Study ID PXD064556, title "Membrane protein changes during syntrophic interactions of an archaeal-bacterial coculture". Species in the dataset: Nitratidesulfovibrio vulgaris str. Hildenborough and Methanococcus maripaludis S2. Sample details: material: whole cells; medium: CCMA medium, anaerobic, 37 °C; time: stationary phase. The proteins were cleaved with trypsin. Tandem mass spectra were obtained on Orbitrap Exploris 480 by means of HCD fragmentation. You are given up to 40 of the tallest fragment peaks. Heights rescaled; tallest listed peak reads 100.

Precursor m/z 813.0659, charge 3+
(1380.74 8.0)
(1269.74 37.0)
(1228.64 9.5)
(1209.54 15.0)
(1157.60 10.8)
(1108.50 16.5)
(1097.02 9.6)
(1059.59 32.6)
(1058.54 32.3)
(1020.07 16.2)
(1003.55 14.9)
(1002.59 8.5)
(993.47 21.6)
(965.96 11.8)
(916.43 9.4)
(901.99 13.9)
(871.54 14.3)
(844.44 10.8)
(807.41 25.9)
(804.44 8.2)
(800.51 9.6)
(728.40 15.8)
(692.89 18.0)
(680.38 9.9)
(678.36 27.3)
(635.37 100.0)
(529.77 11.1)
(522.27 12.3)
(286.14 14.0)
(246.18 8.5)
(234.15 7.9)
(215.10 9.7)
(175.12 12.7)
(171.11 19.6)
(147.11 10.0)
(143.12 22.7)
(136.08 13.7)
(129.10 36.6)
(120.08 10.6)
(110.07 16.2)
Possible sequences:
1. LLHPYGYVDVATDGEEGVEAFR 90%
Formula: C110H161N27O36; Precursor error: +6.6 ppm; Share of listed intensity explained: 37%; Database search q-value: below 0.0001; Organism: Nitratidesulfovibrio vulgaris
Peak annotations:
(1380.74 8.0) "unassigned"
(1269.74 37.0) "unassigned"
(1228.64 9.5) "b_11"
(1209.54 15.0) "y_11"
(1157.60 10.8) "b_10"
(1108.50 16.5) "y_10"
(1097.02 9.6) "unassigned"
(1059.59 32.6) "unassigned"
(1058.54 32.3) "b_9"
(1020.07 16.2) "unassigned"
(1003.55 14.9) "unassigned"
(1002.59 8.5) "unassigned"
(993.47 21.6) "y_9"
(965.96 11.8) "unassigned"
(916.43 9.4) "unassigned"
(901.99 13.9) "unassigned"
(871.54 14.3) "unassigned"
(844.44 10.8) "b_7"
(807.41 25.9) "y_7"
(804.44 8.2) "unassigned"
(800.51 9.6) "unassigned"
(728.40 15.8) "unassigned"
(692.89 18.0) "unassigned"
(680.38 9.9) "unassigned"
(678.36 27.3) "y_6"
(635.37 100.0) "unassigned"
(529.77 11.1) "b_9^2+"
(522.27 12.3) "y_4"
(286.14 14.0) "DVA internal"
(246.18 8.5) "unassigned"
(234.15 7.9) "unassigned"
(215.10 9.7) "unassigned"
(175.12 12.7) "y_1"
(171.11 19.6) "unassigned"
(147.11 10.0) "unassigned"
(143.12 22.7) "unassigned"
(136.08 13.7) "Y immonium"
(129.10 36.6) "unassigned"
(120.08 10.6) "F immonium"
(110.07 16.2) "H immonium"
Probably co-isolated: GIADPLGMAGVRLEVK, 2+, precursor 813.47. Ions: y_1 = 147.11 | b_2 = 171.11 | y_2 = 246.18 | y_8 = 871.54 | y_9 = 1002.59 | y_12 = 1269.74 | b_14 = 1380.74